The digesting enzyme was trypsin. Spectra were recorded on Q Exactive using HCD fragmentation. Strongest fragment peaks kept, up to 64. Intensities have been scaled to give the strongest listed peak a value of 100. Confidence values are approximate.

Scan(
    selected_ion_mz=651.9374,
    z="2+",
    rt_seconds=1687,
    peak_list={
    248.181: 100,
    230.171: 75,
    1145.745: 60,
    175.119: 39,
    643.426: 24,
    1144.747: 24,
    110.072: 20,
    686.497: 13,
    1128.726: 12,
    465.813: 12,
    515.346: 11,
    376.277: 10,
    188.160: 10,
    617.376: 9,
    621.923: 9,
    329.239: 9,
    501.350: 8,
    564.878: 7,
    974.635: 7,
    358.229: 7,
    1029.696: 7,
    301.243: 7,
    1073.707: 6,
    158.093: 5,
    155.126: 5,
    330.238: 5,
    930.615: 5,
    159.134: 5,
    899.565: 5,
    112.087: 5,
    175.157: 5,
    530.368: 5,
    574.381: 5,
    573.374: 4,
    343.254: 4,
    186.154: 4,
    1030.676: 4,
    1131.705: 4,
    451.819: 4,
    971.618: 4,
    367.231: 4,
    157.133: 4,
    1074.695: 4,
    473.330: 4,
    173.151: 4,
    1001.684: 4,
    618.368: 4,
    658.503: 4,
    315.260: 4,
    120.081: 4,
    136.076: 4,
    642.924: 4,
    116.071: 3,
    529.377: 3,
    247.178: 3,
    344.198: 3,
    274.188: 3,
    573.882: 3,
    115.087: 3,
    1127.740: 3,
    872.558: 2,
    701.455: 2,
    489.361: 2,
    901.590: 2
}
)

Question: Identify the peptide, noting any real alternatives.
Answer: [+229.1629]-VK[+229.1629]PFVVR - probable

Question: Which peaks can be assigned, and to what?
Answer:
112.087: immonium R-NH3
120.081: immonium F
158.093: y1-NH3
175.119: y1
230.171: intact tag
274.188: y2
301.243: a1
329.239: b1
344.198: internal PFV
465.813: b4^2
515.346: b5^2
564.878: b6^2
617.376: y5
642.924: prec-H2O^2
643.426: prec-NH3^2
658.503: a2
686.497: b2
701.455: internal K[+229.1629]PFV
930.615: b4
974.635: y6
1029.696: b5

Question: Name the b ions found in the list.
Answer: b1, b2, b4, b5 and b6.